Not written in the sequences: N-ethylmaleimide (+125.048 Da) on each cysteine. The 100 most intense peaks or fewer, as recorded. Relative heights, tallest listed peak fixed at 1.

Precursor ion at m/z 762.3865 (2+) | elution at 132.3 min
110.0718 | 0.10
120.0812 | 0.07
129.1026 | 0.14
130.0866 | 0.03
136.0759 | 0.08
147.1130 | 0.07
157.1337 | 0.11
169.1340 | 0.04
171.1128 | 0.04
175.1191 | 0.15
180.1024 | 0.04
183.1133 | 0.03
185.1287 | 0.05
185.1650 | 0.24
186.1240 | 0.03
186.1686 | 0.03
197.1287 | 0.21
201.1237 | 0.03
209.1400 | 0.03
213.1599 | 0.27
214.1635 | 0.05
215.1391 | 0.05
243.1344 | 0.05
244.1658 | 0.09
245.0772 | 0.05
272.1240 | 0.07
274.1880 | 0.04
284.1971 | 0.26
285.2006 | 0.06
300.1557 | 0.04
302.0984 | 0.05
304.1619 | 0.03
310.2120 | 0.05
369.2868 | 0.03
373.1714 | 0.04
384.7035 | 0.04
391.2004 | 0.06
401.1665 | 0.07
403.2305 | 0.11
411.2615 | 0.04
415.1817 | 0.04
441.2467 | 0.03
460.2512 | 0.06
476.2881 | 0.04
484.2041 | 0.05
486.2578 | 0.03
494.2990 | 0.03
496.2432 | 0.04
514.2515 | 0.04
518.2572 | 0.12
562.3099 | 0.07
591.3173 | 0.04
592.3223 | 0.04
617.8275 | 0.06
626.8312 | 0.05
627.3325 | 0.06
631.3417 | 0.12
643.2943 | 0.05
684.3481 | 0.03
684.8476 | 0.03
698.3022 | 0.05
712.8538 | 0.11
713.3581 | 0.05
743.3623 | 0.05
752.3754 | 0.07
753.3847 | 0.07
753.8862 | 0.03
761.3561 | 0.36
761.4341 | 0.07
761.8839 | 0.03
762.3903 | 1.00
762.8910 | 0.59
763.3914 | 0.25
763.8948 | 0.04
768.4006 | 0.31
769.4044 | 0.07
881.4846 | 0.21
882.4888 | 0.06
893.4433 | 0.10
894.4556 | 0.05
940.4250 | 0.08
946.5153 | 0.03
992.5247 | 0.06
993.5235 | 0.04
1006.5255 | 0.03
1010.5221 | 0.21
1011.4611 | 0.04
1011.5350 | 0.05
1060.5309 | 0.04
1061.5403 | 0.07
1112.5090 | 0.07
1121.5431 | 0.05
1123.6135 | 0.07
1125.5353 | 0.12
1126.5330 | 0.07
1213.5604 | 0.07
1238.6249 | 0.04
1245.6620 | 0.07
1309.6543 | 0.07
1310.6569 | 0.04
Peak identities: y1+ +R 175.1191, y2+ +E 304.1619, y3+ +V 403.2305, y4+ +D 518.2572, y5+ +I 631.3417, y6+ +H 768.4006, y6++ 384.7035, y7+ +L 881.4846, y7++ 441.2467, y8+ +E 1010.5221, y9+ +L 1123.6135, y9++ 562.3099, y10++ +E 626.8312, y11++ +D 684.3481, y12++ +G 712.8538, b3+ +VGD 272.1240, b4+ +E 401.1665, b5+ +L 514.2515, b6+ +E 643.2943, b8+ +LH 893.4433, b9+ +I 1006.5255, b10+ +D 1121.5431, y8-H2O+ 992.5247, y10-H2O++ 617.8275, b5-H2O+ 496.2432, a2+ 129.1026, a4+ 373.1714, a5+ 486.2578, parent-H2O++ 753.3847, parent++ 762.3903, int EL-CO 215.1391, int EL 243.1344, int DE 245.0772, int GDE 302.0984, int GDEL 415.1817, H immonium 110.0718, y10++ M+1 627.3325, y11++ M+1 684.8476, y12++ M+1 713.3581, parent-H2O++ M+1 753.8862, parent++ M+1 762.8910, parent++ M+2 763.3914, parent++ M+3 763.8948, y6+ M+1 769.4044, y7+ M+1 882.4888, y8-H2O+ M+1 993.5235
Top hit: VGDELELHIDVER, probability 0.99
Modified residues: none | Theoretical neutral mass: 1522.7627 Da | Explained intensity: 57% | Backbone bonds with an ion: 12 of 12 | Order not shown by the fragments: none

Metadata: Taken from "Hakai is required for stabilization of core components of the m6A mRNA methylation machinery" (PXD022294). The sample derives from Drosophila melanogaster. Sample details: strain: S2R+; material: cells; genotype: control knockdown (lacZ dsRNA). Protease for the digest: trypsin. Instrument: Q Exactive Plus; fragmentation: HCD.